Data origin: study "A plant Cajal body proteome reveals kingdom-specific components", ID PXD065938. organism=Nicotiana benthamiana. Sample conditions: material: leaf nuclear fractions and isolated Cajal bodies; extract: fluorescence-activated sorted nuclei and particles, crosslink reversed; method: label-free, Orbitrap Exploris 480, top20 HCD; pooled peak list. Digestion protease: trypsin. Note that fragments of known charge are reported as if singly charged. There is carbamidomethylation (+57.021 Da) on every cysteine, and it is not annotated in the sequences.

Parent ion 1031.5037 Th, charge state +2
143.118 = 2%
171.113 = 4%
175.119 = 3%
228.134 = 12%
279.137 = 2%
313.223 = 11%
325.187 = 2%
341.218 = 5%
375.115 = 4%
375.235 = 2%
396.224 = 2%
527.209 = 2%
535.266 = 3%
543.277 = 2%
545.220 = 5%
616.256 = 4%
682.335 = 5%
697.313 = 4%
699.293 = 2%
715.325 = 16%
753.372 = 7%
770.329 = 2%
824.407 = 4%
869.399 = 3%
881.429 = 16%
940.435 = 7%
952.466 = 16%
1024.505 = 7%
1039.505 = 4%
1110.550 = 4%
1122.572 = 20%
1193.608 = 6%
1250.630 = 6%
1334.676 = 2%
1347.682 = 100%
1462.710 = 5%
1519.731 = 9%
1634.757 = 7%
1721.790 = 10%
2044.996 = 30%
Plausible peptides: {"VAGLSDGDPGAVAAGAAFCSLR": "secure, 99%"}
Mods: only the fixed ones; Formula: C87H140N26O30S; Bonds covered: 19 of 21
Peak labels: 143.12 [a2]; 171.11 [b2]; 175.12 [y1]; 228.13 [b3]; 313.22 [a4]; 325.19 [int PGAV]; 341.22 [b4]; 375.12 [int SDGD]; 375.24 [y3]; 396.22 [int PGAVA]; 535.27 [y4]; 543.28 [b6]; 682.34 [y5]; 697.31 [b8-H2O]; 715.33 [b8]; 753.37 [y6]; 824.41 [y7]; 869.40 [b10]; 881.43 [y8]; 940.44 [b11]; 952.47 [y9]; 1039.51 [b12]; 1110.55 [b13]; 1122.57 [y11]; 1193.61 [y12]; 1250.63 [y13]; 1347.68 [y14]; 1462.71 [y15]; 1519.73 [y16]; 1634.76 [y17]; 1721.79 [y18]